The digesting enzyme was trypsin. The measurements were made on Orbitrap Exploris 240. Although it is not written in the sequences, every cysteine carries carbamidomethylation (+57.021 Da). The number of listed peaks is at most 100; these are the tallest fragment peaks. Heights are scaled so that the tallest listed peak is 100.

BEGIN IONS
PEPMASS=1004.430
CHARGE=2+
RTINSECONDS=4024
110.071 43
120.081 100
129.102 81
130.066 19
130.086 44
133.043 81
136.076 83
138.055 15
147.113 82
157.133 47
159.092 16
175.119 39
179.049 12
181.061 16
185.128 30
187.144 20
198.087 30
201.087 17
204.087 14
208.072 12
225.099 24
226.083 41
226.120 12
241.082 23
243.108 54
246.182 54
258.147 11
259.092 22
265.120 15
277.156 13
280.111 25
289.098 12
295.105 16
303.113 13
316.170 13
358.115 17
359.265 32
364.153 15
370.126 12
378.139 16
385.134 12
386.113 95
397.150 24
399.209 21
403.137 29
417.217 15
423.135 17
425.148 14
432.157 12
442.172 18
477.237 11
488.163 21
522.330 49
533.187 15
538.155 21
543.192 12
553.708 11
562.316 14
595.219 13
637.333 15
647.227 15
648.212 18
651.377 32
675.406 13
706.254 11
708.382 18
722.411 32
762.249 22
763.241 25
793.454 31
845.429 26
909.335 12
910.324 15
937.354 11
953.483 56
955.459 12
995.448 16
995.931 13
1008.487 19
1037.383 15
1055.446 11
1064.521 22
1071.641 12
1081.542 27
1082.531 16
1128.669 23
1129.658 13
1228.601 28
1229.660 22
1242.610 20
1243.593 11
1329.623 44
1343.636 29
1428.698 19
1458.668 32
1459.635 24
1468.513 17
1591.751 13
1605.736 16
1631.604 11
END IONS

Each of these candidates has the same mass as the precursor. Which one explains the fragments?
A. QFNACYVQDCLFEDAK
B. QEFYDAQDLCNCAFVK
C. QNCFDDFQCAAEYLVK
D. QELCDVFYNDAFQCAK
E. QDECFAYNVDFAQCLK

Answer: C
Match counts for b and y ions: 1 for A, 2 for B, 16 for C, 2 for D and 1 for E.

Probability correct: 0.99
Fragment annotation:
| m/z | ion |
|---|---|
| 120.081 | Imm-F |
| 129.102 | y1-H2O+ |
| 130.086 | y1-NH3+ |
| 133.043 | Imm-C(cam) |
| 136.076 | Imm-Y |
| 147.113 | y1+ |
| 201.087 | int. AE |
| 225.099 | b2-H2O+ |
| 226.083 | b2-NH3+ |
| 243.108 | b2+ |
| 246.182 | y2+ |
| 277.156 | int. YL |
| 289.098 | int. QC |
| 303.113 | int. CAA |
| 359.265 | y3+ |
| 364.153 | int. AEY |
| 385.134 | b3-H2O+ |
| 386.113 | b3-NH3+ |
| 403.137 | b3+ |
| 423.135 | int. CFD |
| 432.157 | int. CAAE |
| 477.237 | y8++ |
| 522.330 | y4+ |
| 533.187 | b4-NH3+ |
| 647.227 | b5-H2O+ |
| 648.212 | b5-NH3+ |
| 651.377 | y5+ |
| 722.411 | y6+ |
| 762.249 | b6-H2O+ |
| 763.241 | b6-NH3+ |
| 793.454 | y7+ |
| 909.335 | b7-H2O+ |
| 953.483 | y8+ |
| 995.931 | precursor-NH3++ |
| 1037.383 | b8-H2O+ |
| 1064.521 | y9-NH3+ |
| 1081.542 | y9+ |
| 1228.601 | y10+ |
| 1343.636 | y11+ |
| 1458.668 | y12+ |
| 1468.513 | b12-H2O+ |
| 1605.736 | y13+ |
| 1631.604 | b13-H2O+ |